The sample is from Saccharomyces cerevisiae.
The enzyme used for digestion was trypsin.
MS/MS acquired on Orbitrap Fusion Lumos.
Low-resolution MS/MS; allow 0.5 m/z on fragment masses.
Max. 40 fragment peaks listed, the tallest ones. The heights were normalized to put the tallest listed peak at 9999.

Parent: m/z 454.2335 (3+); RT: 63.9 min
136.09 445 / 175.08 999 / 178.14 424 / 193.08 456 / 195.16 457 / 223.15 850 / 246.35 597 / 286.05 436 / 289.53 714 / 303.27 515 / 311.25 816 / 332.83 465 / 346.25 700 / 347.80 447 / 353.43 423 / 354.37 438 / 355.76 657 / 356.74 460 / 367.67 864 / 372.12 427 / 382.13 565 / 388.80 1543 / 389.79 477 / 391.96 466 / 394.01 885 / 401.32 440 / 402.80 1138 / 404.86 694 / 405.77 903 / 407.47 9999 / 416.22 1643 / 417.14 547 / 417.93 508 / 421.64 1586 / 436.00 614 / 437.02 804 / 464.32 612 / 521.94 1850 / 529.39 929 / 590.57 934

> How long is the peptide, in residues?
Its length is 10 residues.

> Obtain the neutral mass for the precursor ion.
1359.679 Da, obtained as 3 × (m/z − 1.00728).

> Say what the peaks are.
407.47 b6-18^2+ | 521.94 y8^2+ | 416.22 y3 | 421.64 precursor-98^3+ | 175.08 y1 | 590.57 y9^2+ | 529.39 y4 | 394.01 y9^3+ | 367.67 b6-98^2+ | 311.25 b5-98^2+ | 417.14 y3 iso1 | 303.27 y2

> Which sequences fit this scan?
#1 T(+79.97)HDRELILQR (prob. 0.99)

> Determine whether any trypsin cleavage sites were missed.
The enzyme failed to cut after R4, giving a count of 1.

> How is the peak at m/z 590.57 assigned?
That peak, m/z 590.57, is y9^2+: the last 9 residues (HDRELILQR), charge 2+.